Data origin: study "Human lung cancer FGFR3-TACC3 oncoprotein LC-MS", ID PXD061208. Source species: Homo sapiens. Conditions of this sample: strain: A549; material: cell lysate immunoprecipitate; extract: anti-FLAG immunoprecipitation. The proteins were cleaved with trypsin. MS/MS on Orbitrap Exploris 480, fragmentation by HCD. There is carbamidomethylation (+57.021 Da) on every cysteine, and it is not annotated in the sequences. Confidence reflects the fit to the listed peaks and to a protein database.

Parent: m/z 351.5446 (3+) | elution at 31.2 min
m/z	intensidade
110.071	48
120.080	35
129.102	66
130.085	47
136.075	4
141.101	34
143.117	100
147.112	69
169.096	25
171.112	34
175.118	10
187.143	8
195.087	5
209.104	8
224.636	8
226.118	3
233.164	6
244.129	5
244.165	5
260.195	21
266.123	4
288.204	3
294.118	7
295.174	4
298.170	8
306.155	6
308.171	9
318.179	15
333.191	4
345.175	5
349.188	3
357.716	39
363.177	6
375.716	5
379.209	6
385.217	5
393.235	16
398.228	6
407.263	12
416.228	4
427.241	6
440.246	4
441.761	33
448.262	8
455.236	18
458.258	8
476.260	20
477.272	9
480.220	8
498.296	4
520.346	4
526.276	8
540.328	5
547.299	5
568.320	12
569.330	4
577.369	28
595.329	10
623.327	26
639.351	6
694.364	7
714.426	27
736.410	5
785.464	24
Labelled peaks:
a2	143.12
y1	147.11
y1-H2O	129.10
imm H	110.07
y1-NH3	130.09
y6 2+	357.72
imm F	120.08
int AP-CO	141.10
b2	171.11
y8 2+	441.76
y5	577.37
y6	714.43
int PAHGLF	623.33
int AP	169.10
y7	785.46
y2	260.20
b5	476.26
int HGLF	455.24
y7 2+	393.24
int GLF	318.18
y3	407.26
int HGL	308.17
int AH	209.10
a5	448.26
int PAH	306.16
int PAHG	363.18
int AHGL	379.21
int HG	195.09
y4	520.35
int AHG	266.12
Ranked matches:
  VAPAHGLFLK [99%]
Modified residues: none
Calculated mass: 1051.6179 Da
Intensity explained: 80%
Bonds covered: 8 of 9
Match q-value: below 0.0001
Source protein: tRNA pseudouridine synthase-like 1 (PUSL1, Q8N0Z8)
Position in protein: 271-280
Measured neutral mass: 1051.612 Da
Residues the ladder does not order: V1-A2